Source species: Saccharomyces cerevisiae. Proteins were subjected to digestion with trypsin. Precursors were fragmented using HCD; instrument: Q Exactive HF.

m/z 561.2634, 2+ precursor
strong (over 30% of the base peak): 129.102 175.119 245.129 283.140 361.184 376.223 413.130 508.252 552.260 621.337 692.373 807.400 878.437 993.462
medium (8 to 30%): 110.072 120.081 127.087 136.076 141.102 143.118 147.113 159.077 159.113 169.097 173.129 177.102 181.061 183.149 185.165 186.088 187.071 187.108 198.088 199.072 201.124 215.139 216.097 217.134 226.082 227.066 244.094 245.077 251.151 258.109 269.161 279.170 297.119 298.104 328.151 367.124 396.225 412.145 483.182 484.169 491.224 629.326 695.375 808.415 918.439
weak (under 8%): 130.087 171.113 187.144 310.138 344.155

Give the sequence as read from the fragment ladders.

Converting the precursor at m/z 561.2634 (2+) to neutral mass gives 1120.512 Da.

y ions read from the C-terminal end; the starting point is water plus a proton (19.018):
y1 175.119: +156.101 = R
y? 361.184: +186.065 = a gap that fits W, or A + D, or E + G (order open)
y? 508.252: +147.068 = F
y? 621.337: +113.085 = L/I
y? 692.373: +71.036 = A
y? 807.400: +115.027 = D
y? 878.437: +71.037 = A
y? 993.462: +115.025 = D
MH+ exceeds the last y ion by 128.06, corresponding to Q

Combined: QDADALF[186.065 Da]R. These steps give only the mass of each gap. Each L may be isoleucine.

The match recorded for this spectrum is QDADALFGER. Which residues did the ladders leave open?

186.065 Da is GE, whose residues add up to 186.064.
Peptide mass: 1120.515 Da (calculated).

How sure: 99%
Annotated peaks: 175.119 -> y1; 361.184 -> y3; 508.252 -> y4; 621.337 -> y5; 692.373 -> y6; 807.400 -> y7; 878.437 -> y8; 993.462 -> y9; 244.094 -> b2; 344.155 -> y3-17; 491.224 -> y4-17; 226.082 -> b2-18; 227.066 -> b2-17; 297.119 -> b3-18; 298.104 -> b3-17; 412.145 -> b4-18; 413.130 -> b4-17; 483.182 -> b5-18; 484.169 -> b5-17; 216.097 -> a2; 552.260 -> prec-18^2; 159.077 -> internal DA-28; 187.071 -> internal DA; 258.109 -> internal ADA; 120.081 -> imm(F)